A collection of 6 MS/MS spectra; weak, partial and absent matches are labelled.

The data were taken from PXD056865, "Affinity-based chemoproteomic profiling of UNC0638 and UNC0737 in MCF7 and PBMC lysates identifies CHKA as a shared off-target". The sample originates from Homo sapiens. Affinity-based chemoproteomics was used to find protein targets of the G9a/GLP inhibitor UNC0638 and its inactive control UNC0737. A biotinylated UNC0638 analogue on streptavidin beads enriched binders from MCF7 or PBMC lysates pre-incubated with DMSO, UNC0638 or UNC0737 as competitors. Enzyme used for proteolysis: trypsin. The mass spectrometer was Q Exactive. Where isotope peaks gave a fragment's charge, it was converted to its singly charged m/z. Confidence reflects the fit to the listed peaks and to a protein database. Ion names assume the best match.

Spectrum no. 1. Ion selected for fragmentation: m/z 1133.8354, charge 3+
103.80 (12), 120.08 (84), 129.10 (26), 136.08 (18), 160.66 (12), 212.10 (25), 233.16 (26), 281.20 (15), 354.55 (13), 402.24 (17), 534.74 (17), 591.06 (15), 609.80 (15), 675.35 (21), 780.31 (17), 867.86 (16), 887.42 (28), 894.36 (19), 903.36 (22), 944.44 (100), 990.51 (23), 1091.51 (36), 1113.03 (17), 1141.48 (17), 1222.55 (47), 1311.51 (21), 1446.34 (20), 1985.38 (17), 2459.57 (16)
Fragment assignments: 402.24 is y4; 675.35 is y7; 887.42 is y9; 944.44 is y10; 1091.51 is y11; 1222.55 is y12; 129.10 is y1-H2O; 233.16 is a2; 212.10 is internal PN; 120.08 is F immonium; 136.08 is Y immonium
Putative peptide: LFPNSLDQTDMHGDSEYNIMFGPDICGPGTK, uncertain, 60%

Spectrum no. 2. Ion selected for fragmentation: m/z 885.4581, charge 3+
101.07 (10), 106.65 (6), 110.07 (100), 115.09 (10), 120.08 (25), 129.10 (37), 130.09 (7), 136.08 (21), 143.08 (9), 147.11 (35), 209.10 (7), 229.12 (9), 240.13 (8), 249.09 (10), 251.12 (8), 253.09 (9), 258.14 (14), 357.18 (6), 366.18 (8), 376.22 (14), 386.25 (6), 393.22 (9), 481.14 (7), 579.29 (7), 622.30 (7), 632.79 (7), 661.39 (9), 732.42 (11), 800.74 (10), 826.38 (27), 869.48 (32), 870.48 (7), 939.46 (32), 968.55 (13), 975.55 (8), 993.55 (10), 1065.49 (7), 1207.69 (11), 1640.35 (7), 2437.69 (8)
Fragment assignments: 147.11 is y1; 376.22 is y3; 661.39 is y6; 732.42 is y7; 869.48 is y8; 968.55 is y9; 143.08 is b1; 393.22 is b3; 622.30 is b5; 826.38 is b7; 939.46 is b8; 129.10 is y1-H2O; 130.09 is y1-NH3; 258.14 is y2-NH3; 115.09 is a1; 209.10 is internal HA; 229.12 is internal VE; 249.09 is internal M(ox)T; 253.09 is internal HD; 366.18 is internal IHD; 101.07 is Q immonium; 110.07 is H immonium; 120.08 is F immonium
Putative peptide: (carb)-VIHDNFGIVEGLM(ox)TTVHAITATQK, uncertain, 40%

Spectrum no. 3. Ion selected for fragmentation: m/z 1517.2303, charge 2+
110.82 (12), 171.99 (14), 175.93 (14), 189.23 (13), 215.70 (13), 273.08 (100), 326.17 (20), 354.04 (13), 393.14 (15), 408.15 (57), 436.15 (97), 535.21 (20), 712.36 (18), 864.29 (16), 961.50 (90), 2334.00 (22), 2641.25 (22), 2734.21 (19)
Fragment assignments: 961.50 is y8; 273.08 is b2; 436.15 is b3; 535.21 is b4; 408.15 is a3; 326.17 is internal VPE
Putative peptide: (carb)-DNYVPEVSALDQEIIEVDPDTKEMLK, outside chance, 35%

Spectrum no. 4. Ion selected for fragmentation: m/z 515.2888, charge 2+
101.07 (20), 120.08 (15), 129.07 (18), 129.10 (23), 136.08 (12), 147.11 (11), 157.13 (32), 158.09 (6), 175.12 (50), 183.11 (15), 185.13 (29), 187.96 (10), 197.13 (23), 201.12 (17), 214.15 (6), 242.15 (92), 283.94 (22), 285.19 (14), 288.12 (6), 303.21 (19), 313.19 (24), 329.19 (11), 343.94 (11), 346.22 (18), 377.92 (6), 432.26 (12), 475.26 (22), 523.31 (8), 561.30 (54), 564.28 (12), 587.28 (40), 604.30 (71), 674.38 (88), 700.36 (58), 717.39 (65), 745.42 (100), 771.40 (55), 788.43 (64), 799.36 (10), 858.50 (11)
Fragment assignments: 175.12 is y1; 346.22 is y2; 475.26 is y3; 604.30 is y4; 717.39 is y5; 788.43 is y6; 129.07 is b2; 242.15 is b3; 313.19 is b4; 158.09 is y1-NH3; 329.19 is y2-NH3; 587.28 is y4-NH3; 700.36 is y5-NH3; 771.40 is y6-NH3; 101.07 is a2; 214.15 is a3; 285.19 is a4; 157.13 is internal AL-CO; 185.13 is internal AL
Putative peptide: GALALEEK(carb)R, probable, 90%

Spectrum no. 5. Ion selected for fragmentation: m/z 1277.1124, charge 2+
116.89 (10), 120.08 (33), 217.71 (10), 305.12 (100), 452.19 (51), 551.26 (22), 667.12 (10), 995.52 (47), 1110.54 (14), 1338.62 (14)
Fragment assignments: 995.52 is y9; 1110.54 is y10; 305.12 is b3; 452.19 is b4; 551.26 is b5; 120.08 is F immonium
Putative peptide: (carb)-GFGFVTYATVEEVDAAMNARPHK, uncertain, 40%

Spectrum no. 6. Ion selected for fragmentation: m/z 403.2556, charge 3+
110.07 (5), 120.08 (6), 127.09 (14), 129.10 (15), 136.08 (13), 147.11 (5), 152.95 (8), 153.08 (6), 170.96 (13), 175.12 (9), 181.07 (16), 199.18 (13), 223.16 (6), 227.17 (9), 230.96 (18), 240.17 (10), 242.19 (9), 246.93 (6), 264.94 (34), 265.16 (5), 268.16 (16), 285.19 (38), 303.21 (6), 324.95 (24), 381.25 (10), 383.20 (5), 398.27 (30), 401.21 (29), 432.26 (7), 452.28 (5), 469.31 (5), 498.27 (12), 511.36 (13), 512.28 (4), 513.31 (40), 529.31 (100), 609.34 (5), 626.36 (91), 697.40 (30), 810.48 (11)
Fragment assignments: 147.11 is y1; 303.21 is y2; 432.26 is y3; 529.31 is y4; 265.16 is y4²⁺; 626.36 is y5; 697.40 is y6; 810.48 is y7; 285.19 is b2; 398.27 is b3; 511.36 is b4; 512.28 is y4-NH3; 609.34 is y5-NH3; 268.16 is b2-NH3; 381.25 is b3-NH3; 129.10 is a1; 199.18 is internal II-CO; 227.17 is internal II; 242.19 is internal KI; 383.20 is internal PER
Putative peptide: (carb)-IKIIAPPERK, probable, 85%